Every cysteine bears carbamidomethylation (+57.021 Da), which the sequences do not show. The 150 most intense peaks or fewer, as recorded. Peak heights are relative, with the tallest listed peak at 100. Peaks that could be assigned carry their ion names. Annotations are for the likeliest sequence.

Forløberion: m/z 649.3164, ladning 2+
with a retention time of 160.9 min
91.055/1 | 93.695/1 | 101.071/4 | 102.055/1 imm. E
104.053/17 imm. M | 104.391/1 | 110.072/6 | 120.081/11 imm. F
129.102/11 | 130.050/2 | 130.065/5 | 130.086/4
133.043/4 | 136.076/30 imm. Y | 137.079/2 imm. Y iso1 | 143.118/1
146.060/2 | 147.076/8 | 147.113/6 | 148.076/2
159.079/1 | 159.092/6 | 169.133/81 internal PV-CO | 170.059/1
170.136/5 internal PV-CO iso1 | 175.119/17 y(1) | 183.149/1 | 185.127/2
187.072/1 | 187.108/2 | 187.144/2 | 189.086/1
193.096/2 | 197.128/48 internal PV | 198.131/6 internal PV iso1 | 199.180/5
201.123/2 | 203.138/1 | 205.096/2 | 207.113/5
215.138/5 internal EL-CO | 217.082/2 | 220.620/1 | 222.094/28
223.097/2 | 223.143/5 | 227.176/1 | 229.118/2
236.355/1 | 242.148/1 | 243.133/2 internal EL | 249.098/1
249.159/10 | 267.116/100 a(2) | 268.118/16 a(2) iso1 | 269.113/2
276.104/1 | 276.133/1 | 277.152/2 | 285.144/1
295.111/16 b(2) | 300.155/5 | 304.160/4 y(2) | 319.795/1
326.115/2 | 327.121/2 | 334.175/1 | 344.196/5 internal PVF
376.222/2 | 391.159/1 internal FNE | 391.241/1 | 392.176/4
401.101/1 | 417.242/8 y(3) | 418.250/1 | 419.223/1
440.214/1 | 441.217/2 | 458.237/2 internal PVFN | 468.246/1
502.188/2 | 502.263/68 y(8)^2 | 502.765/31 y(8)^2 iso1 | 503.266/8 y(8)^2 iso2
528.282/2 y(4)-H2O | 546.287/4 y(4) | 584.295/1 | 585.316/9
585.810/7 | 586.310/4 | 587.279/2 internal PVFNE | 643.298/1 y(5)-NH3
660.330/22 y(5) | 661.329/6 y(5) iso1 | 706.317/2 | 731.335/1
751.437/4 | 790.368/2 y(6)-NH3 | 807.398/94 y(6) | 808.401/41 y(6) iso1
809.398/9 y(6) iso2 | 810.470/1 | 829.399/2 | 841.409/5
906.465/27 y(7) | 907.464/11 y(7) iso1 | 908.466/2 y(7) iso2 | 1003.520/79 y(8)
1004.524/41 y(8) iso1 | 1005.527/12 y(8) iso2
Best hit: MYPVFNELER, 99%
Mods: none
Share of listed intensity explained: 79%
Organism: Homo sapiens
Stretches of unproven order: M1-Y2

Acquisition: Sample source (organism): Homo sapiens. Recorded for this sample: material: peripheral blood mononuclear cell nuclear extract; treatment: none (nuclear proteome); extract: nuclear extract, FASP digest; method: label-free, SAX fractionation; fraction: SAX pH 6. For these spectra the fragmentation method was HCD.